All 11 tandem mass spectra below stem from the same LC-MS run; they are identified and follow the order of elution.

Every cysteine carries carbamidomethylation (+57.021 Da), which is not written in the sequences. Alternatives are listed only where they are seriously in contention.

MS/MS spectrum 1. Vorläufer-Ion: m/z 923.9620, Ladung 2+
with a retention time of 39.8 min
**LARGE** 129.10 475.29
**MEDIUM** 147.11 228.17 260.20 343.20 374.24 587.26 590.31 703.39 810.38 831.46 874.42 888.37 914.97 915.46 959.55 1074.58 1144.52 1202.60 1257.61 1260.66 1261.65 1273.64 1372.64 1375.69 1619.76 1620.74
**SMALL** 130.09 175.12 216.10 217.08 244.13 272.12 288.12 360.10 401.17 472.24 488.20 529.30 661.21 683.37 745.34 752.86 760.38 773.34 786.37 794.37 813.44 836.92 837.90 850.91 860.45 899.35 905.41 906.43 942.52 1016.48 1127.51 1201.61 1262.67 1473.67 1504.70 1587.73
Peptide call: VKDEDWDKQLDTNLK, probability 99%
Order taken from the database: none
Labelled peaks:
  147.11 y1
  260.20 y2
  374.24 y3
  475.29 y4
  590.31 y5
  703.39 y6
  831.46 y7
  959.55 y8
  1074.58 y9
  1260.66 y10
  1375.69 y11
  1504.70 y12
  752.86 y12++
  1619.76 y13
  810.38 y13++
  874.42 y14++
  228.17 b2
  343.20 b3
  472.24 b4
  587.26 b5
  773.34 b6
  888.37 b7
  1016.48 b8
  1144.52 b9
  1257.61 b10
  1372.64 b11
  1473.67 b12
  1587.73 b13
  794.37 b13++
  850.91 b14++
  129.10 y1-H2O
  130.09 y1-NH3
  813.44 y7-H2O
  942.52 y8-NH3
  1127.51 b9-NH3
  914.97 prec-H2O++
  915.46 prec-NH3++
  216.10 internal TN
  217.08 internal DT
  244.13 internal KD
  360.10 internal DED
  488.20 internal KDED

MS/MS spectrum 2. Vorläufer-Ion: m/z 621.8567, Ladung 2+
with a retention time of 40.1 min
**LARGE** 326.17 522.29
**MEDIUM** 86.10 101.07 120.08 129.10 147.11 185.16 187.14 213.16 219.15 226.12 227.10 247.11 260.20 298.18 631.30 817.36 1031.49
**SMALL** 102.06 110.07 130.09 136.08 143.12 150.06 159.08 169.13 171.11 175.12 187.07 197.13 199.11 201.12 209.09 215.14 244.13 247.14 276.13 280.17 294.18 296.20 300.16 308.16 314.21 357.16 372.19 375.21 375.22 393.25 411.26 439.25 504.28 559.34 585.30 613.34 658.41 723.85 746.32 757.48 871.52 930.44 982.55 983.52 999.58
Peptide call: DKQNVVALDIK, probability 99%
Order taken from the database: D1-K2, A7-D9
Labelled peaks:
  147.11 y1
  260.20 y2
  559.34 y5
  658.41 y6
  757.48 y7
  871.52 y8
  999.58 y9
  244.13 b2
  372.19 b3
  585.30 b5
  983.52 b9
  129.10 y1-H2O
  130.09 y1-NH3
  982.55 y9-NH3
  226.12 b2-H2O
  227.10 b2-NH3
  613.34 prec-NH3++
  300.16 internal ALD
  86.10 imm. L/I
  101.07 imm. Q
Apparently also in the isolation window: LVTLADPCQAR (2+, m/z 622.33): y1 175.12, b2 213.16, b3 314.21, y5 631.30, y6 746.32, y7 817.36, y8 930.44, y9 1031.49

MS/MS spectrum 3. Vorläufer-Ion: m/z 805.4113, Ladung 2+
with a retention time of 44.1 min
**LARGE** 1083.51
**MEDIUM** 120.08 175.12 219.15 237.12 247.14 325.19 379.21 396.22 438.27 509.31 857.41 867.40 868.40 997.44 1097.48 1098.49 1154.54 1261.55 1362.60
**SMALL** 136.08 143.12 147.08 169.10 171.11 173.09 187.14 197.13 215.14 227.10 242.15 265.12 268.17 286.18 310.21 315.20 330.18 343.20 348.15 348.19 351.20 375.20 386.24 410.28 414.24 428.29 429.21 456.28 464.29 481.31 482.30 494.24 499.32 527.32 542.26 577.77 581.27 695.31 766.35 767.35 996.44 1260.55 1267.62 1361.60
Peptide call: GLATLAPEPANAEAER, probability 99%
Order taken from the database: G1-L2, P7-E8, P9-E13, A14-E15
Labelled peaks:
  175.12 y1
  375.20 y3
  857.41 y8
  429.21 y8++
  1083.51 y10
  542.26 y10++
  1154.54 y11
  577.77 y11++
  1267.62 y12
  171.11 b2
  242.15 b3
  343.20 b4
  456.28 b5
  527.32 b6
  325.19 b4-H2O
  438.27 b5-H2O
  509.31 b6-H2O
  143.12 a2
  315.20 a4
  428.29 a5
  499.32 a6
  169.10 internal AP
  173.09 internal AT
  187.14 internal TL-CO
  197.13 internal TL-H2O
  215.14 internal TL
  227.10 internal PE
  268.17 internal LAT-H2O
  286.18 internal LAT

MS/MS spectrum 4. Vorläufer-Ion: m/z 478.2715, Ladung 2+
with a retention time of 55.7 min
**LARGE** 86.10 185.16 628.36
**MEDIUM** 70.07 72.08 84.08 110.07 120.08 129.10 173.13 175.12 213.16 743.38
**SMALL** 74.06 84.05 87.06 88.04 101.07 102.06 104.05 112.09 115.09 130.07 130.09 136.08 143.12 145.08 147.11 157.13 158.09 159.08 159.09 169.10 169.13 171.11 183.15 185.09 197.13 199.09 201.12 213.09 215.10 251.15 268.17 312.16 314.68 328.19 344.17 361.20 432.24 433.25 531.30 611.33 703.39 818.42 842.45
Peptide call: LVDPVAWR, probability 99%
Order taken from the database: none
Labelled peaks:
  175.12 y1
  361.20 y2
  432.24 y3
  531.30 y4
  628.36 y5
  314.68 y5++
  743.38 y6
  842.45 y7
  213.16 b2
  328.19 b3
  158.09 y1-NH3
  344.17 y2-NH3
  611.33 y5-NH3
  185.16 a2
  143.12 internal VA-CO
  169.13 internal PV-CO
  171.11 internal VA
  185.09 internal DP-CO
  197.13 internal PV
  213.09 internal DP
  215.10 internal VD
  268.17 internal PVA
  312.16 internal VDP
  70.07 imm. P
  72.08 imm. V
  86.10 imm. L/I
  88.04 imm. D
  112.09 imm. R-NH3
  159.09 imm. W

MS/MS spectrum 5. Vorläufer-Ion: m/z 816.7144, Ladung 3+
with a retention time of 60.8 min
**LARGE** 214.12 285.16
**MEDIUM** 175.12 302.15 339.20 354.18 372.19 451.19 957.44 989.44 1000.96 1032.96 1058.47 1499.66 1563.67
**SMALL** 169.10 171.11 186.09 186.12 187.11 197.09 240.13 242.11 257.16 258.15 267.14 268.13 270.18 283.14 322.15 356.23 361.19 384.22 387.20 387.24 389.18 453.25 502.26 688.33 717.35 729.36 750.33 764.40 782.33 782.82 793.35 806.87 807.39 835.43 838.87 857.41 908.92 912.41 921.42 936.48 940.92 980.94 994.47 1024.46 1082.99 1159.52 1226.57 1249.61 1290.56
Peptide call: VNAVSPGFIGTDMTHQINDEM(+15.99)R, probability 99%
Order taken from the database: V1-N2, G10-D12, I17-D19
Labelled peaks:
  175.12 y1
  322.15 y2
  451.19 y3
  793.35 y6
  921.42 y7
  1058.47 y8
  1159.52 y9
  1290.56 y10
  1563.67 y13
  782.33 y13++
  838.87 y14++
  912.41 y15++
  940.92 y16++
  989.44 y17++
  1032.96 y18++
  214.12 b2
  285.16 b3
  384.22 b4
  387.20 y3-CH4SO
  729.36 y6-CH4SO
  857.41 y7-CH4SO
  994.47 y8-CH4SO
  1499.66 y13-CH4SO
  750.33 y13-CH4SO++
  806.87 y14-CH4SO++
  908.92 y16-CH4SO++
  957.44 y17-CH4SO++
  980.94 y17-NH3++
  1000.96 y18-CH4SO++
  1024.46 y18-NH3++
  197.09 b2-NH3
  267.14 b3-H2O
  268.13 b3-NH3
  453.25 b5-H2O
  186.12 a2
  257.16 a3
  356.23 a4
  169.10 internal VS-H2O
  171.11 internal AV
  186.09 internal NA
  187.11 internal VS
  240.13 internal AVS-H2O
  242.11 internal SPG
  258.15 internal AVS
  302.15 internal PGF
  372.19 internal NAVS
  389.18 internal SPGF
  782.82 y13++ iso1

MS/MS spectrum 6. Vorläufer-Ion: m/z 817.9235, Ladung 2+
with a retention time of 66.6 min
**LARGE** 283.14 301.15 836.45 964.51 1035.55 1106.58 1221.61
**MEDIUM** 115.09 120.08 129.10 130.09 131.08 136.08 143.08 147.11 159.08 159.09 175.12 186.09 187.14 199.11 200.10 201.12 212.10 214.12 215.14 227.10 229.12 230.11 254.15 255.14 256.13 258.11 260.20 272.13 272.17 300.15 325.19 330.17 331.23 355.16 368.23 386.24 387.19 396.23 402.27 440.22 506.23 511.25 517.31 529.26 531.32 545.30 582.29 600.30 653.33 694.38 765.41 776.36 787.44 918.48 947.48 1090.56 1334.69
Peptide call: AAGTLDAAQAAYEAALK, probability 99%
Order taken from the database: none
Labelled peaks:
  147.11 y1
  260.20 y2
  331.23 y3
  402.27 y4
  531.32 y5
  694.38 y6
  765.41 y7
  836.45 y8
  964.51 y9
  1035.55 y10
  1106.58 y11
  1221.61 y12
  1334.69 y13
  143.08 b2
  200.10 b3
  301.15 b4
  529.26 b6
  600.30 b7
  129.10 y1-H2O
  130.09 y1-NH3
  947.48 y9-NH3
  283.14 b4-H2O
  396.23 b5-H2O
  511.25 b6-H2O
  582.29 b7-H2O
  653.33 b8-H2O
  115.09 a2
  131.08 internal GT-CO
  159.08 internal GT
  187.14 internal TL-CO
  201.12 internal LD-CO
  212.10 internal AGT-H2O
  215.14 internal TL
  229.12 internal LD
  230.11 internal AGT
  258.11 internal DAA
  300.15 internal LDA
  330.17 internal TLD
  387.19 internal GTLD
  136.08 imm. Y

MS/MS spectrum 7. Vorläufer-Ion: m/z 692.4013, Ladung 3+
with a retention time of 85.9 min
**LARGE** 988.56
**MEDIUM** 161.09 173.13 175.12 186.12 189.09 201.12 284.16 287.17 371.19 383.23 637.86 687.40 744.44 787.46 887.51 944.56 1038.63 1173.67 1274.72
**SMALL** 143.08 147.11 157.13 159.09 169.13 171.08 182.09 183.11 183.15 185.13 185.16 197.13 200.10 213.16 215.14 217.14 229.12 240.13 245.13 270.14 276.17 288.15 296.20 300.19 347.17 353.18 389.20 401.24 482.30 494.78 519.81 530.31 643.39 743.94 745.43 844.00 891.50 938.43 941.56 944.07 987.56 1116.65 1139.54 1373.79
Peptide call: TSLSLSLVTGKPFTIQNIR, probability 99%
Order taken from the database: T1-S2, Q16-I18
Labelled peaks:
  175.12 y1
  530.31 y4
  643.39 y5
  744.44 y6
  891.50 y7
  988.56 y8
  494.78 y8++
  1116.65 y9
  1173.67 y10
  1274.72 y11
  637.86 y11++
  1373.79 y12
  687.40 y12++
  743.94 y13++
  787.46 y14++
  844.00 y15++
  887.51 y16++
  189.09 b2
  389.20 b4
  171.08 b2-H2O
  284.16 b3-H2O
  371.19 b4-H2O
  161.09 a2
  173.13 internal SL-CO
  183.11 internal SL-H2O
  185.16 internal LV-CO
  186.12 internal GK
  197.13 internal TI-H2O
  201.12 internal SL
  213.16 internal LV
  215.14 internal TI
  217.14 internal PF-CO
  245.13 internal PF
  270.14 internal SLS-H2O
  287.17 internal TGK
  288.15 internal SLS
  300.19 internal SLV
  401.24 internal SLSL

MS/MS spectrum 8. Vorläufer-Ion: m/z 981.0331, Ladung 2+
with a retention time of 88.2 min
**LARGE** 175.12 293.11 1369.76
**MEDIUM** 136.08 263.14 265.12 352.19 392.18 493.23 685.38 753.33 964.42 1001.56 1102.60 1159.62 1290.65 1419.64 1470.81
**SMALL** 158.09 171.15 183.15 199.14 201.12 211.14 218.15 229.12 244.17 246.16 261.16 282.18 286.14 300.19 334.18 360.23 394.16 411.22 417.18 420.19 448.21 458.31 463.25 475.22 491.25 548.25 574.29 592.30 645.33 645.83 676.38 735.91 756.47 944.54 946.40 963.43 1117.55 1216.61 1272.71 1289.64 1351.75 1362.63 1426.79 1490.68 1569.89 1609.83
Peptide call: YEVVTPLGTGGMAQVLVAR, probability 99%
Order taken from the database: Y1-E2, G11-M12, A13-V15, L16-V17
Labelled peaks:
  175.12 y1
  246.16 y2
  458.31 y4
  756.47 y7
  944.54 y9
  1001.56 y10
  1102.60 y11
  1159.62 y12
  1272.71 y13
  1369.76 y14
  685.38 y14++
  1470.81 y15
  735.91 y15++
  1569.89 y16
  293.11 b2
  392.18 b3
  491.25 b4
  592.30 b5
  158.09 y1-NH3
  1351.75 y14-H2O
  676.38 y14-H2O++
  574.29 b5-H2O
  265.12 a2
  463.25 a4
  171.15 internal VV-CO
  183.15 internal PL-CO
  199.14 internal VV
  201.12 internal VT
  211.14 internal PL
  229.12 internal EV
  282.18 internal VVT-H2O
  300.19 internal VVT
  136.08 imm. Y
Apparently also in the isolation window: LFVIAGPDSIESEDMALR (2+, m/z 982.00): b2 261.16, b3 360.23, y12 1362.63, y13 1419.64, y14 1490.68

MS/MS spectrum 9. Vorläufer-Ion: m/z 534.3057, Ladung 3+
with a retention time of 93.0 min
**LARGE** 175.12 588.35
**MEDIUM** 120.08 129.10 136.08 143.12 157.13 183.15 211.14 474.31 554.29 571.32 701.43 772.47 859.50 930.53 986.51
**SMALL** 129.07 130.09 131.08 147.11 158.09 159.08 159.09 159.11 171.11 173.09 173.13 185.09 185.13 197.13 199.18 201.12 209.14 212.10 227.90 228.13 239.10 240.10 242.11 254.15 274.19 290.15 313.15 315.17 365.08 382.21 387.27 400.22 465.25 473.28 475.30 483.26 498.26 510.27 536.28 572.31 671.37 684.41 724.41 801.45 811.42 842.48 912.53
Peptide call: AGLGTTAVASAINSLVR, probability 99%
Order taken from the database: A1-G2, L3-T5, T6-A7
Labelled peaks:
  175.12 y1
  274.19 y2
  387.27 y3
  474.31 y4
  588.35 y5
  701.43 y6
  772.47 y7
  859.50 y8
  930.53 y9
  129.07 b2
  400.22 b5
  572.31 b7
  671.37 b8
  158.09 y1-NH3
  571.32 y5-NH3
  684.41 y6-NH3
  842.48 y8-NH3
  912.53 y9-H2O
  382.21 b5-H2O
  483.26 b6-H2O
  554.29 b7-H2O
  811.42 b10-H2O
  131.08 internal GT-CO
  143.12 internal GL-CO
  157.13 internal AI-CO
  159.08 internal GT
  171.11 internal GL
  173.09 internal TA
  173.13 internal SL-CO
  185.13 internal AI
  201.12 internal SL
  228.13 internal IN
  315.17 internal INS

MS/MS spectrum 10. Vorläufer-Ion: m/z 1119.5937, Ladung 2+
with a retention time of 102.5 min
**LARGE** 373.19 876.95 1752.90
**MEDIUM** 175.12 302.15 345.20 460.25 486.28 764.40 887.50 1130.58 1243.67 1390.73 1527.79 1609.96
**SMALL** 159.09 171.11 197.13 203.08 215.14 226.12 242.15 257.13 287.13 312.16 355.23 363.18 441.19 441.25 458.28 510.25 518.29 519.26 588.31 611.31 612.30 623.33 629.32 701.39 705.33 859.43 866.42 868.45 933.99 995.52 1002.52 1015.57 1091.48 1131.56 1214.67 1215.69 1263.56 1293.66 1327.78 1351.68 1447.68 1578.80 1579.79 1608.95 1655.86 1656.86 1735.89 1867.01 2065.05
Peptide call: GLMAIPQHFLQDSVLQGLDR, probability 99%
Order taken from the database: G1-L2, S13-V14, G17-D19
Labelled peaks:
  175.12 y1
  460.25 y4
  588.31 y5
  701.39 y6
  887.50 y8
  1002.52 y9
  1130.58 y10
  1243.67 y11
  1390.73 y12
  1527.79 y13
  764.40 y13++
  1655.86 y14
  1752.90 y15
  876.95 y15++
  171.11 b2
  302.15 b3
  373.19 b4
  486.28 b5
  995.52 b9
  1351.68 b12
  1735.89 y15-NH3
  868.45 y15-NH3++
  345.20 a4
  458.28 a5
  203.08 internal MA
  226.12 internal PQ
  242.15 internal LQ
  363.18 internal PQH
  510.25 internal PQHF
  623.33 internal PQHFL
  1656.86 y14 iso1

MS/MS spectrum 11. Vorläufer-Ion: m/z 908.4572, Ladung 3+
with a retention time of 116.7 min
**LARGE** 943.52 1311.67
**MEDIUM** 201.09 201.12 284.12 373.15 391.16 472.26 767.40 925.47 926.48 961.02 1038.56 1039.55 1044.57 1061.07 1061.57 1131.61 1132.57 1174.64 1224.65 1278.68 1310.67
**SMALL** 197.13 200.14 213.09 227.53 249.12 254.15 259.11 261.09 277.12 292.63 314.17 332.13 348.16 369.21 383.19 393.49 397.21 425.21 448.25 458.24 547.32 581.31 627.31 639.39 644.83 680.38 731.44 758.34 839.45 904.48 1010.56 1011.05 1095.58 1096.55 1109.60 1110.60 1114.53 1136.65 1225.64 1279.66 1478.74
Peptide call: MEATVLDSWVLAEFSTPDALVTATR, probability 90%
Order taken from the database: M1-E2, T4-V5, L6-L11, A12-E13, P17-D18, A19-L20, T22-R25
Labelled peaks:
  448.25 y4
  547.32 y5
  731.44 y7
  943.52 y9
  472.26 y9++
  1044.57 y10
  1131.61 y11
  1278.68 y12
  1478.74 y14
  1096.55 y20++
  261.09 b2
  332.13 b3
  926.48 y9-NH3
  627.31 b6-H2O
  1114.53 b10-H2O
  284.12 internal PDA
  314.17 internal LAE
  348.16 internal AEF
  397.21 internal PDAL

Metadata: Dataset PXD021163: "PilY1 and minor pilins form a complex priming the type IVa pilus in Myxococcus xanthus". The sample material stems from Myxococcus xanthus DK 1622. Sample details: strain: DK1622 derivative. The protease here was trypsin. Mass spectrometer used: Q Exactive.